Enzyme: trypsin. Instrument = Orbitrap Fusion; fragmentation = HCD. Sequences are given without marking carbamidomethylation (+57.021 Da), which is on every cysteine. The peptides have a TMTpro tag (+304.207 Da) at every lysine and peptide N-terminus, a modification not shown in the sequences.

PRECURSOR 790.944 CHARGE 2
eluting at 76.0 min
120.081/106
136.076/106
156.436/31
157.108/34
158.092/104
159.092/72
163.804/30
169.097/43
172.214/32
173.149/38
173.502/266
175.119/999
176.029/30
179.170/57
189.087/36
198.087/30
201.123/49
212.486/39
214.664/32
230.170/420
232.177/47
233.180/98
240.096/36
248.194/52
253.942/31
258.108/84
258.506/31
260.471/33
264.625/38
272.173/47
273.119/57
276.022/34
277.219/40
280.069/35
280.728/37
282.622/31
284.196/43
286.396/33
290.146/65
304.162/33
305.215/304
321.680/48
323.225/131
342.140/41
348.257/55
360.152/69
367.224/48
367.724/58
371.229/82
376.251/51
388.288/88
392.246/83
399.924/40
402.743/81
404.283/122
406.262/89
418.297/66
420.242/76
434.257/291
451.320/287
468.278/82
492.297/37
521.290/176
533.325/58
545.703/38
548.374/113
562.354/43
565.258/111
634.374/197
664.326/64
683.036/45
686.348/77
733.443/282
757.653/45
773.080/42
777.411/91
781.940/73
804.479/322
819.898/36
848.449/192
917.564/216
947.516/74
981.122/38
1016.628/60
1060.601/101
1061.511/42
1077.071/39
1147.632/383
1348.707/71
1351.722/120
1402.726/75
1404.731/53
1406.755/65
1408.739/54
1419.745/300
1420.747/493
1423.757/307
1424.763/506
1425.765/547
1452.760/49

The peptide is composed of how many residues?
Residue count: 12.

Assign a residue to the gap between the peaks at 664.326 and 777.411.
A residue mass of 113.084, that of leucine or isoleucine (L/I), matches the observed gap of 113.085.

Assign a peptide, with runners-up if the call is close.
* ESLVALVSTSDR - very high

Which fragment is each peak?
{"y1": 175.119, "y2": 290.146, "y5": 565.258, "y6": 664.326, "y7": 777.411, "y8": 848.449, "y9": 947.516, "y10": 1060.601, "y11": 1147.632, "b1": 434.257, "b2": 521.290, "b3": 634.374, "b4": 733.443, "b5": 804.479, "b6": 917.564, "b7": 1016.628, "y1-H2O": 157.108, "y1-NH3": 158.092, "y2-NH3": 273.119, "y3-NH3": 360.152, "a1": 406.262, "parent-H2O²⁺": 781.940, "int. LVA": 284.196, "int. SLVA": 371.229, "cleaved tag": 305.215}

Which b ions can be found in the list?
b1, b2, b3, b4, b5, b6 and b7.

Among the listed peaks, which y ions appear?
y1, y2, y5, y6, y7, y8, y9, y10 and y11.

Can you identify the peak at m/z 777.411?
The peak at m/z 777.411 belongs to y7, i.e. the last 7 residues (LVSTSDR), charge 1+.

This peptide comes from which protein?
Protocadherin-8 (Pcdh8, D3ZE55), residues 408 to 419.